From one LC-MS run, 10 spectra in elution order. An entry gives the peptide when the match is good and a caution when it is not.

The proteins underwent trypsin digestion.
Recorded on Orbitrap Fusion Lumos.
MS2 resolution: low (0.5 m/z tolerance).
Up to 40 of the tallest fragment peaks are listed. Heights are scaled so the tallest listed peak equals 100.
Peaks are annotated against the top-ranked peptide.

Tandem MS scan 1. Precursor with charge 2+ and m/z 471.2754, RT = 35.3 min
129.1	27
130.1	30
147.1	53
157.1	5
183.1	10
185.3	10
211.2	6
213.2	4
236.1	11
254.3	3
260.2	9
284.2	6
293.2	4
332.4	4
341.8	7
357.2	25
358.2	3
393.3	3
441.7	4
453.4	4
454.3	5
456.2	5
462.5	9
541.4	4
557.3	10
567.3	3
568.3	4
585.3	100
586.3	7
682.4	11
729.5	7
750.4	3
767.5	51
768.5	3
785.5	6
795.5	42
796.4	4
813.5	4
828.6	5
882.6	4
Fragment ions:
y1 147.1
y2 260.2
y3 357.2
y7 785.5
y7^2+ 393.3
b2 254.3
b4 456.2
b5 585.3
b6 682.4
b7 795.5
y1-NH3 130.1
b2-H2O 236.1
b5-H2O 567.3
b5-NH3 568.3
a5 557.3
a1 or y1-H2O 129.1
parent-H2O^2+ 462.5
y3 iso1 358.2
b5 iso1 586.3
b7 iso1 796.4
Interpretation: RPTTEPLK (confident)

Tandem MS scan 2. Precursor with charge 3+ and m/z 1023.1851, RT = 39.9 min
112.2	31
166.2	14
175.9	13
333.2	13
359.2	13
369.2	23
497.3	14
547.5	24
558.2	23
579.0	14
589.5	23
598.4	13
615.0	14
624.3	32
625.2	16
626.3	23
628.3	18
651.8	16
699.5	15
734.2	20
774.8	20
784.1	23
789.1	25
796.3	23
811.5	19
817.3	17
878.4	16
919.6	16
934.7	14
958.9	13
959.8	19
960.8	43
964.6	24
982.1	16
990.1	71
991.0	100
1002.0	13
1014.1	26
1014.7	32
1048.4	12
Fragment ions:
y9 1048.4
y10^2+ 589.5
y15^2+ 817.3
b5 558.2
b15^2+ 774.8
Interpretation: VVMMPLDASSLM[+15.9949]GSIAGITELIKDSTSER (doubtful) or VVMM[+15.9949]PLDASSLMGSIAGITELIKDSTSER (doubtful) or VVM[+15.9949]MPLDASSLMGSIAGITELIKDSTSER (doubtful)
Positional isomers that this scan does not fully resolve.

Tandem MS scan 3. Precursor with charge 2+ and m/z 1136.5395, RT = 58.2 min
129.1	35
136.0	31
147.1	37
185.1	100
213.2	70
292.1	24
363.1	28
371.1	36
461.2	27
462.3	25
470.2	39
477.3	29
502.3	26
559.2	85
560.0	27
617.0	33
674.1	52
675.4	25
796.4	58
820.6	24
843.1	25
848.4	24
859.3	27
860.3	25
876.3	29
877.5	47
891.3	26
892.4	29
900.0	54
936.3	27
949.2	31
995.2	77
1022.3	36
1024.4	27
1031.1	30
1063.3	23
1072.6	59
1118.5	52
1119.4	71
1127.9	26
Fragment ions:
y1 147.1
y3 363.1
y4 477.3
y6 796.4
y8 1024.4
y16^2+ 995.2
b2 213.2
y1-H2O 129.1
a2 185.1
imm(Y) 136.0
Interpretation: IVAGYQNNDSWLDRYNSEK (confident)

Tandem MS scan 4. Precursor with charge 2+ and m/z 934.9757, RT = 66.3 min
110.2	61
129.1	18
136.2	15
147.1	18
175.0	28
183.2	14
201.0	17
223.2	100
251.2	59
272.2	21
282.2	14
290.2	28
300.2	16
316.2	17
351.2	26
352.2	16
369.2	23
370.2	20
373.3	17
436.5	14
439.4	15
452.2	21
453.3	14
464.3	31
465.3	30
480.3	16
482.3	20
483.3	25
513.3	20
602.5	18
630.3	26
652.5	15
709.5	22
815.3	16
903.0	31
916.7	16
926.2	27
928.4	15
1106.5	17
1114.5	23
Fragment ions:
y4 480.3
y6 652.5
y7 709.5
b2 175.0
b3 290.2
y1-H2O 129.1
y3-NH3 300.2
b3-H2O 272.2
y1 or a2 147.1
parent-H2O^2+ 926.2
imm(Y) 136.2
Interpretation: SSDIGVLM[+15.9949]QNVGTAYAVK (fairly confident)

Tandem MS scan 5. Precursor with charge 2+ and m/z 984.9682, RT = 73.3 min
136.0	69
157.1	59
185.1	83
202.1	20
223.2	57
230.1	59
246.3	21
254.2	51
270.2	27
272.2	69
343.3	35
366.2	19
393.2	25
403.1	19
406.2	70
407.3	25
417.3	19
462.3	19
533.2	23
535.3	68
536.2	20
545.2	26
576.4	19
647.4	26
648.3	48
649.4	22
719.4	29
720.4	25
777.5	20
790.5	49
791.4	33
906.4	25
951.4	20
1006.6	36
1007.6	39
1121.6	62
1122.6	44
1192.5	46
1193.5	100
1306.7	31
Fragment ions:
y2 246.3
y3 406.2
y4 535.3
y5 648.3
y6 719.4
y7 790.5
y9 1006.6
y10 1121.6
y11 1192.5
b2 185.1
b3 272.2
b3-H2O 254.2
b4-H2O 417.3
a2 157.1
imm(Y) 136.0
y4 iso1 536.2
y5 iso1 649.4
y7 iso1 791.4
y10 iso1 1122.6
Interpretation: ALSYNNIADTDAALEC[+57.0215]VK with an M+1 precursor (fairly confident)

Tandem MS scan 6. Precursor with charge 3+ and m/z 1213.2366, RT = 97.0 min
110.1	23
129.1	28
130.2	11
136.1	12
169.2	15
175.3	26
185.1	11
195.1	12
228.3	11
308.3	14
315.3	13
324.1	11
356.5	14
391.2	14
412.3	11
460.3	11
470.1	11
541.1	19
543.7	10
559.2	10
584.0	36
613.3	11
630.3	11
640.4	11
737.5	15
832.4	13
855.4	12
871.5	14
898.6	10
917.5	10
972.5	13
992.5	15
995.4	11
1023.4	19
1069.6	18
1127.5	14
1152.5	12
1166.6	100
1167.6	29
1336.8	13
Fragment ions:
y1 175.3
y4 460.3
y9 871.5
y10 972.5
y11 1069.6
y12 1166.6
y12^2+ 584.0
y13^2+ 640.4
y15^2+ 737.5
y6-NH3 613.3
b5-H2O 470.1
y6 or y19^3+ 630.3
y14 or y25^2+ 1336.8
imm(H) 110.1
imm(Y) 136.1
y12 iso1 1167.6
Interpretation: EAGDDEAMFYDEDYVTALEHGLPPTAGLGIGIDR (fairly confident)

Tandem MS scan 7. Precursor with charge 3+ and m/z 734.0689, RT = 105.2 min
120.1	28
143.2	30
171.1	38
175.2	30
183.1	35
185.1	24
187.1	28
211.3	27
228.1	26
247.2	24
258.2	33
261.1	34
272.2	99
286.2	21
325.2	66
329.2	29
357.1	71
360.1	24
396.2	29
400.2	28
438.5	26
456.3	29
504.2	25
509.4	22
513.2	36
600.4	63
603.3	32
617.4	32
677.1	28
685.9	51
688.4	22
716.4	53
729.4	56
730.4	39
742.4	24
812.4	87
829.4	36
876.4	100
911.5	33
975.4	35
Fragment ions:
y1 175.2
y2 272.2
y3 400.2
y4 513.2
y5 600.4
y6 729.4
y7 876.4
y8 975.4
y12^2+ 685.9
y13^2+ 742.4
b2 171.1
b3 228.1
b4 357.1
b5 456.3
b6 603.3
b7 716.4
b8 829.4
a2 143.2
a4 329.2
a7 688.4
imm(F) 120.1
Interpretation: VAGEVFILPLNAVM[+15.9949]ESLQPR with an M+1 precursor (fairly confident)

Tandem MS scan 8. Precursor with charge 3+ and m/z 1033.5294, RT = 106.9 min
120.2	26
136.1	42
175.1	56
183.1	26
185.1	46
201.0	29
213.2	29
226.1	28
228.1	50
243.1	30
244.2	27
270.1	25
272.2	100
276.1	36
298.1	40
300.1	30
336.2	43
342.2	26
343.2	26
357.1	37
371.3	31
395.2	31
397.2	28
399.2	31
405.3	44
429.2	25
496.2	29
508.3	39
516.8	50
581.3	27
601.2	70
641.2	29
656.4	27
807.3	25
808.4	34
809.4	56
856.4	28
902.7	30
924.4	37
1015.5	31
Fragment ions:
y1 175.1
y2 276.1
y3 405.3
y7 807.3
y9^2+ 516.8
b3 272.2
b4 371.3
b14^2+ 656.4
y9-NH3 1015.5
a4 343.2
Interpretation: SALVENGIATVQAGAGIVLDSVPQSEADETR with an M+1 precursor (tentative) or SALVEDGIATVQAGAGIVLDSVPQSEADETR (doubtful)
The evidence is split between these peptides.

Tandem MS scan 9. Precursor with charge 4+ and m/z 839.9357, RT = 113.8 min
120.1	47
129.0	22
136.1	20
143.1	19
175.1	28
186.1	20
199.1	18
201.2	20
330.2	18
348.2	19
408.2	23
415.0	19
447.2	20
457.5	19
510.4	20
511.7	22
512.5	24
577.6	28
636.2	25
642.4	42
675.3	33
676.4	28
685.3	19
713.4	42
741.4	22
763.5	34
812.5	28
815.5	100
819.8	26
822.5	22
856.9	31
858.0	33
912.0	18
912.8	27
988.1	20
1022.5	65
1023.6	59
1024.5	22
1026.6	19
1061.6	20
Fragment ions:
y1 175.1
y6 642.4
y7 741.4
y8 812.5
y17^2+ 858.0
b3 348.2
b4 447.2
b3-H2O 330.2
imm(F) 120.1
Interpretation: FSLVEVTQSPSLLLQGMVGSQM[+15.9949]PVAVSHGEGR (leaning) or FSLVEVTQSPSLLLQGM[+15.9949]VGSQMPVAVSHGEGR (doubtful)
Positional isomers that this scan does not fully resolve.

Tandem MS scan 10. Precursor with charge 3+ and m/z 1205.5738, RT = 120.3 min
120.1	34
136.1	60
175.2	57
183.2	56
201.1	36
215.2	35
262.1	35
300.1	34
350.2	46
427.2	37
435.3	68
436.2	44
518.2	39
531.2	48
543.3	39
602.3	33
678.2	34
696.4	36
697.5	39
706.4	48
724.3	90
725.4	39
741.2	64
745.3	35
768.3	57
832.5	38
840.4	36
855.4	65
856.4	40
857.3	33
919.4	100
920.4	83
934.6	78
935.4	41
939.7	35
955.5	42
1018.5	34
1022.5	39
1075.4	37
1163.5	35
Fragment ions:
y1 175.2
y3 435.3
y5 745.3
y6 832.5
y7 919.4
y8 1018.5
y9 1075.4
b3 350.2
b7 724.3
b9 934.6
b7-H2O 706.4
imm(F) 120.1
imm(Y) 136.1
b7 iso1 725.4
b9 iso1 935.4
Interpretation: YEGIGGFPIGTQEDVLSLISGGFDSGVSSYM[+15.9949]LM[+15.9949]R (fairly confident)